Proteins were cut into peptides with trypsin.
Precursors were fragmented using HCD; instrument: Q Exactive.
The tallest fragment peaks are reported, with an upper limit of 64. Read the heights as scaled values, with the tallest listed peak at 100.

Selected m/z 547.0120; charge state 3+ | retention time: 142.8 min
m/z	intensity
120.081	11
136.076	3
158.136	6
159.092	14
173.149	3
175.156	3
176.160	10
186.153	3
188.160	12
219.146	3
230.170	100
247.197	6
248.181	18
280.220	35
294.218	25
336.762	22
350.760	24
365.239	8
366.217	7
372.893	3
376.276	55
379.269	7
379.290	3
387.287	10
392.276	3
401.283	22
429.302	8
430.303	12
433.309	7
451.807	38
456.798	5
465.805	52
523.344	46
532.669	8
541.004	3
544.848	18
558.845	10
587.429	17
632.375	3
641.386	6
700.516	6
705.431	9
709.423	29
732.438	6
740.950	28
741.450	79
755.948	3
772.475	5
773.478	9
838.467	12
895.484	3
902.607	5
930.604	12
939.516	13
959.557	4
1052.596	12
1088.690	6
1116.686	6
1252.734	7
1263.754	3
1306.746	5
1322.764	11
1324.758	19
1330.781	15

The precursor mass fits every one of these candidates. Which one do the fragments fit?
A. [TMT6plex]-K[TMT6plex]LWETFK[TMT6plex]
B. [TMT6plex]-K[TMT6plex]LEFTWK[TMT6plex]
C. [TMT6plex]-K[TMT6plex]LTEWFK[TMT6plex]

Answer C: [TMT6plex]-K[TMT6plex]LTEWFK[TMT6plex].

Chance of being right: 0.99
Assigned peaks: y1+ 376.28, y2+ 523.34, y3+ 709.42, y4+ 838.47, y5+ 939.52, y6+ 1052.60, b1+ 587.43, b1++ 294.22, b2+ 700.52, b2++ 350.76, b3++ 401.28, b4+ 930.60, b4++ 465.81, b5+ 1116.69, b5++ 558.85, b6+ 1263.75, b6++ 632.38, b3-H2O++ 392.28, b4-H2O++ 456.80, a4+ 902.61, a5+ 1088.69, prec-H2O+++ 541.00, immonium F 120.08, immonium W 159.09, cleaved tag 230.17